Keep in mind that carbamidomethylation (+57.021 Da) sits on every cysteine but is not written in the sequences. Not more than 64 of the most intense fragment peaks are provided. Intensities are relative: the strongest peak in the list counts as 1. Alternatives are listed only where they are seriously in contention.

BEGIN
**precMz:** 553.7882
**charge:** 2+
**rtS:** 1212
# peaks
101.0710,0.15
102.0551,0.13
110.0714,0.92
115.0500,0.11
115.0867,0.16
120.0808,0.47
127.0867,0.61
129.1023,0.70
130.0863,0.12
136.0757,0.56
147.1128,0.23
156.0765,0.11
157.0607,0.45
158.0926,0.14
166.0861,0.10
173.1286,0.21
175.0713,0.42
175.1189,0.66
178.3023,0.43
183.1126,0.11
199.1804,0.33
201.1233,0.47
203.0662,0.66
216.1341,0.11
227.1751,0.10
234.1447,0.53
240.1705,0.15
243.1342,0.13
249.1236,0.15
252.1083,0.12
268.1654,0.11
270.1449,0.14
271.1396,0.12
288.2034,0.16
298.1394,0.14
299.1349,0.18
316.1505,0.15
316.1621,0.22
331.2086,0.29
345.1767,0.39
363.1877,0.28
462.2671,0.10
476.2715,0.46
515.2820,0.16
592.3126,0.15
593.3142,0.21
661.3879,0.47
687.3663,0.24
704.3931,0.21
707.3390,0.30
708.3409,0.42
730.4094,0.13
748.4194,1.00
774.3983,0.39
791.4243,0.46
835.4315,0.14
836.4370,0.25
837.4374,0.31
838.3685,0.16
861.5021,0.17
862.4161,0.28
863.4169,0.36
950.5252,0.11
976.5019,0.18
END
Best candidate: SDLSGK(carb)LESK (90%)
PTMs: carbamylation on K6
Elemental formula: C45H79N13O19
Cleavages seen: 7 of 9
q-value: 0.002
Protein: N-myc downstream regulated (O3P69_004730, A0AAW0UAY8)
Residues: 219-228
Organism: Scylla paramamosain
Neutral mass: 1105.562 Da
Order not fixed by the main ion series: S1-D2, G5-K6
Peak assignments:
m/z 102.06: immonium E
m/z 129.10: y1-H2O
m/z 130.09: y1-NH3
m/z 147.11: y1
m/z 175.07: a2
m/z 203.07: b2
m/z 216.13: y2-H2O
m/z 234.14: y2
m/z 298.14: b3-H2O
m/z 316.15: b3
m/z 316.16: SGK(carb) internal
m/z 345.18: y3-H2O
m/z 363.19: y3
m/z 476.27: y4
m/z 687.37: y6-NH3
m/z 704.39: y6
m/z 774.40: y7-NH3
m/z 791.42: y7

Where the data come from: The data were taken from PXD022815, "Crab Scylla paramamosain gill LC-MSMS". The sample was prepared from Scylla paramamosain. Peptides were produced with trypsin as the protease. Data were collected with HCD fragmentation on Orbitrap Fusion Lumos.